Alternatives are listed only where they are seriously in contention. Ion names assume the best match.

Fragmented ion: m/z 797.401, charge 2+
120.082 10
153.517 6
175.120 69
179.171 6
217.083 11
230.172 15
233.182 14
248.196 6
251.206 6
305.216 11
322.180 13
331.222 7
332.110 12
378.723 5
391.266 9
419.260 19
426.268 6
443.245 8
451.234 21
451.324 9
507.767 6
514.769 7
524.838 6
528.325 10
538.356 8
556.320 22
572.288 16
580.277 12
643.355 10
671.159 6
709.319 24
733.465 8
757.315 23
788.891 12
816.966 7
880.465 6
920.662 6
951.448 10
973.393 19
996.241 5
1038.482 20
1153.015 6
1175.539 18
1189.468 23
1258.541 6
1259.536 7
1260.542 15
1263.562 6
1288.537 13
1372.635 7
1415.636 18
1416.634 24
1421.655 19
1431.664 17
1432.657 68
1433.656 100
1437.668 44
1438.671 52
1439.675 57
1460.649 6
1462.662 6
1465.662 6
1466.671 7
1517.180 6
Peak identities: 175.120 y1 +R | 451.234 y3 +FE | 580.277 y4 +E | 709.319 y5 +E | 951.448 y7 +LE | 1038.482 y8 +S | 1175.539 y9 +H | 419.260 b1 +(+304.21)-N | 556.320 b2 +H | 643.355 b3 +S | 443.245 b5++ +LE | 507.767 b6++ +E | 572.288 b7++ +E | 391.266 a1 | 528.325 a2 | 788.891 p-NH3++ | 120.082 immonium F | 305.216 intact tag
Call: (+304.21)-NHSLEEEFER 99%
PTMs: a TMTpro tag on the N-terminus; Calculated monoisotopic mass: 1592.7755 Da; Share of listed intensity explained: 30%; Cleavages seen: 7 of 9; Protein: PEX5-related protein (Pex5l, Q8C437); Residues: 200-209; Protein's organism: Mus musculus; Measured neutral mass: 1592.787 Da

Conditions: Species: Mus musculus. Experimental condition: run type: fraction series; material: hippocampus; fraction: 15. Digestion protease: trypsin. The mass spectrometer used was Orbitrap Exploris 480, with HCD as the fragmentation method.